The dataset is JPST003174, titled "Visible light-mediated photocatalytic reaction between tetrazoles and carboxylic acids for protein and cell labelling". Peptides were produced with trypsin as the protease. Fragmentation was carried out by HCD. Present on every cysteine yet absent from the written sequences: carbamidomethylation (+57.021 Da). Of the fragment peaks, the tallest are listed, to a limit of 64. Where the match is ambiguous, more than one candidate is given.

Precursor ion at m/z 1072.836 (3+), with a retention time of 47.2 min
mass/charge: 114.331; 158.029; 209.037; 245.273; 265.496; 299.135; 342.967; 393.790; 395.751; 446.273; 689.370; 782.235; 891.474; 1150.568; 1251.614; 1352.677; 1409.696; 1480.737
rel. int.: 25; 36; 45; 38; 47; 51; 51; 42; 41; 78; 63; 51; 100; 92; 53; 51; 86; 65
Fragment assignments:
| m/z | ion |
|---|---|
| 446.273 | y(4) |
| 689.370 | y(6) +GW |
| 891.474 | y(8) +TT |
| 1150.568 | y(10) +CV |
| 1251.614 | y(11) +T |
| 1352.677 | y(12) +T |
| 1409.696 | y(13) +G |
| 1480.737 | y(14) +A |
| 299.135 | b(3)-H2O |
ID: SQTVSAVCLPSASDDFAAGTTCVTTGWGLTR (probable)
Elemental formula: C135H214N38O49S2
Matched intensity: 63%
Bond coverage: 8 of 30
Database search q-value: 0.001
Specificity: one end was not made by the enzyme
Stretches of unproven order: S1-A17, C22-V23, G26-W27, G28-R31